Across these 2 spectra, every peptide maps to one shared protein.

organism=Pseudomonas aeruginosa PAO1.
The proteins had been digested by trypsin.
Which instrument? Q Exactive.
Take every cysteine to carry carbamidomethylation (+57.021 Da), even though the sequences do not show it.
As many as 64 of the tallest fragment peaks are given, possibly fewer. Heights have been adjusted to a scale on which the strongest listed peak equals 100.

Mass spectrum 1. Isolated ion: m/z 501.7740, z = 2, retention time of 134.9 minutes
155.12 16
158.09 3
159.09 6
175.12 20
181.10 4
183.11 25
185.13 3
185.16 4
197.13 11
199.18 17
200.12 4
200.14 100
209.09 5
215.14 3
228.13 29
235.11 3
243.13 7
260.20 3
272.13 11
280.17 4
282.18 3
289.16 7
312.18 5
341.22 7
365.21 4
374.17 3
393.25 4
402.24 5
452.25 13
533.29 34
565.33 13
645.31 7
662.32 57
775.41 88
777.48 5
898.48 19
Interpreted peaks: y_1-NH3 158.09, y_1 175.12, a_2 200.14, int. LE-CO 215.14, b_2 228.13, int. LE 243.13, y_2-NH3 272.13, y_2 289.16, b_3 341.22, y_3 402.24, b_4-H2O 452.25, y_4 533.29, y_5-NH3 645.31, y_5 662.32, y_6 775.41
Best match: NLLEMINR, near certain, 99%

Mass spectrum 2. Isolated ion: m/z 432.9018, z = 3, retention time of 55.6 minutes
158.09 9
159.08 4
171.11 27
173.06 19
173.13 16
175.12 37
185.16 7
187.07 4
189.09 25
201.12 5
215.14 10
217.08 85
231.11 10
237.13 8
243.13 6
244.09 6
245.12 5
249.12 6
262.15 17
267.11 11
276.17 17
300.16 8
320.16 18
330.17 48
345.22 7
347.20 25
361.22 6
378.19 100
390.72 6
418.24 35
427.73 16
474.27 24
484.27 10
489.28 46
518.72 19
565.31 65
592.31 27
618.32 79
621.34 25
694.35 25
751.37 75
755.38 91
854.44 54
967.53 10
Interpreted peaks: y_1-NH3 158.09, a_2 173.13, y_1 175.12, int. SE-CO 189.09, b_2 201.12, int. EL-CO 215.14, int. SE 217.08, int. VH 237.13, int. EL 243.13, y_2-NH3 245.12, y_2 262.15, int. HE 267.11, b_3 330.17, y_3 361.22, y_6^2+ 378.19, y_7^2+ 427.73, y_8^2+ 484.27, y_4 489.28, y_10^2+ 592.31, y_5 618.32, y_6 755.38, y_7 854.44, y_8 967.53
Best match: ISELVHEQVSR, near certain, 99%
Looks chimeric with: LGEFAATR/2 at m/z 432.73, with b_2 171.11, y_2 276.17, b_3 300.16, y_3 347.20, y_4 418.24, y_5 565.31, y_6 694.35, y_7 751.37

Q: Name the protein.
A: Polyphosphate kinase (ppk, P0DP44).

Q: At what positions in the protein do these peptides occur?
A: ISELVHEQVSR (82-92), NLLEMINR (513-520).

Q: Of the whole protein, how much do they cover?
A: Sequence coverage is 3% (19 of 690 residues).